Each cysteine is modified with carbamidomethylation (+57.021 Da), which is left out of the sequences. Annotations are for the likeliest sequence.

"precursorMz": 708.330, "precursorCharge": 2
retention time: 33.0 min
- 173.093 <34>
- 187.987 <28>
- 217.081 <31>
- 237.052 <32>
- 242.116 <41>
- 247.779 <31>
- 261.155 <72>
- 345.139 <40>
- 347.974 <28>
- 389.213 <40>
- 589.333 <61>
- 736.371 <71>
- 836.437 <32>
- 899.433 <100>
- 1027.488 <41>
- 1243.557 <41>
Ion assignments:
y7	899.433
y2	261.155
y6	736.371
y5	589.333
y8	1027.488
b3-18	242.116
y10	1243.557
y3	389.213
int SEQ	345.139
b2	173.093
int SE	217.081
Assignment: ATSEQYM[Oxidation]SIQNK
Certainty: confident, 99%
PTMs: oxidation on M7
Cleavages seen: 7 of 11
Protein match: RNA-binding protein (BV898_13844, A0A1W0W9J2)
Species: Hypsibius exemplaris
Measured neutral mass: 1414.645 Da
Residues the ladder does not order: A1-T2, S3-E4, S8-I9, N11-K12

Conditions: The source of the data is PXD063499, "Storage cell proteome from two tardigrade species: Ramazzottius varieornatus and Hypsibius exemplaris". Organisms in this study: Ramazzottius varieornatus and Hypsibius exemplaris. The sample: material: storage cells; treatment: starved 48 h. Peptides were generated by digestion with trypsin. How were the spectra acquired? On Orbitrap Exploris 480, using HCD.